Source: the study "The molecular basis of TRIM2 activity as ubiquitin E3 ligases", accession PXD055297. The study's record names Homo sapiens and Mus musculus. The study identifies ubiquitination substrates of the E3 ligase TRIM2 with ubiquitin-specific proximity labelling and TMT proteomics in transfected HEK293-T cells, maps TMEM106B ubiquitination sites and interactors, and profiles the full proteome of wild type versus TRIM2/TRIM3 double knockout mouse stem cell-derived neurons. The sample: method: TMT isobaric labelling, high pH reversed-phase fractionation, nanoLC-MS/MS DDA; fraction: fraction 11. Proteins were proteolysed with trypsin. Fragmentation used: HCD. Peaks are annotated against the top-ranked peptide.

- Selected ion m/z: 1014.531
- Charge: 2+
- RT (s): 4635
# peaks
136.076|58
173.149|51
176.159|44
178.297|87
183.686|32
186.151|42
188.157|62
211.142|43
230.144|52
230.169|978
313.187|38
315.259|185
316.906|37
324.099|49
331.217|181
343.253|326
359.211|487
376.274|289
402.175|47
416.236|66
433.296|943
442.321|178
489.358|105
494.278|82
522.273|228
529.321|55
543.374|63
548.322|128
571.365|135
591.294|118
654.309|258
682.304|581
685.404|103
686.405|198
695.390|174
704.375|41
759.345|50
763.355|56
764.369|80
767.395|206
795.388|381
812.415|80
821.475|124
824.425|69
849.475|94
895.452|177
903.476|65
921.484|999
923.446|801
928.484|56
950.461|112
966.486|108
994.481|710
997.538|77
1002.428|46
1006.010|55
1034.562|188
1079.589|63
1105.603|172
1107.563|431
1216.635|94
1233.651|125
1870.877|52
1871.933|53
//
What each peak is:
m/z 136.076: imm Y
m/z 211.142: int. LP
m/z 230.169: tag ion
m/z 313.187: int. IQA
m/z 324.099: int. YC(cam)
m/z 331.217: a1
m/z 359.211: b1
m/z 376.274: y1
m/z 433.296: y2
m/z 494.278: a2
m/z 522.273: b2
m/z 548.322: y3
m/z 654.309: a3
m/z 682.304: b3
m/z 695.390: y4
m/z 767.395: a4
m/z 795.388: b4
m/z 824.425: y5
m/z 895.452: a5
m/z 903.476: y6-H2O
m/z 921.484: y6
m/z 923.446: b5
m/z 966.486: a6
m/z 994.481: b6
m/z 1006.010: prec-NH3^2+
m/z 1034.562: y7
m/z 1105.603: y8
m/z 1107.563: b7
m/z 1216.635: y9-NH3
m/z 1233.651: y9
Interpretation: (tmt)-EYC(cam)IQALPEFDGK(tmt)
Certainty: confident
Mods: a TMT 6/10/11-plex tag on the N-terminus, carbamidomethylation on C3 and a TMT 6/10/11-plex tag on K13
Monoisotopic mass: 2027.0440 Da
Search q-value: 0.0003
Specificity: one end was not made by the enzyme
Order taken from the database: none